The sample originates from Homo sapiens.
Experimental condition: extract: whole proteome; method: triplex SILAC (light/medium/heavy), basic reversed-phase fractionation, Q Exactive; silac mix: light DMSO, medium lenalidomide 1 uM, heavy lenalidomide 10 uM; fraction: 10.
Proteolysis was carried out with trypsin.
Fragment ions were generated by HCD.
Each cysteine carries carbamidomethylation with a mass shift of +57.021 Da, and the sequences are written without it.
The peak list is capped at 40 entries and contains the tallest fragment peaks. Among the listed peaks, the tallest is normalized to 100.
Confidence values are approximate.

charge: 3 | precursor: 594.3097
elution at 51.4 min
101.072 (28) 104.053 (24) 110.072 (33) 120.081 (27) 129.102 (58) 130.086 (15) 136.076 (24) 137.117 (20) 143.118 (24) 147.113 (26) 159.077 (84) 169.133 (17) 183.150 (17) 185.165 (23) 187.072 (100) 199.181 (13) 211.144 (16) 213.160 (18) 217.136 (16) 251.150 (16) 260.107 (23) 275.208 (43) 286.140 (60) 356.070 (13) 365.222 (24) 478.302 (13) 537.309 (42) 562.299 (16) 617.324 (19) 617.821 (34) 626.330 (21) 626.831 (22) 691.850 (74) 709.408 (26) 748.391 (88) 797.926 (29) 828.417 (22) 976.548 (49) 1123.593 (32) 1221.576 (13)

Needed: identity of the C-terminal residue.
K, lysine.

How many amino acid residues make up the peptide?
Peptide length = 15 residues.

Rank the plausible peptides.
DAVLMQFCANKLDKK 99%

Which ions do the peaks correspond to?
Imm-Q: 101.07
Imm-M: 104.05
Imm-F: 120.08
y(1)-H2O: 129.10
y(1)-NH3: 130.09
y(1): 147.11
a(2): 159.08
internal VL-CO: 185.17
b(2): 187.07
internal VL: 213.16
internal MQ: 260.11
y(2): 275.21
b(3): 286.14
y(9)(2+): 562.30
y(10)-H2O(2+): 617.32
y(10)-NH3(2+): 617.82
y(10)(2+): 626.33
y(10)(2+) iso1: 626.83
y(11)(2+): 691.85
y(12)(2+): 748.39
y(13)(2+): 797.93
y(9): 1123.59

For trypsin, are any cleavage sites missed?
Count: 2. Location: after K11 and K14.

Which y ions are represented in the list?
y1, y2, y9, y10, y11, y12 and y13.

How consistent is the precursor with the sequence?
Computed m/z 594.3077, giving +3.4 ppm error.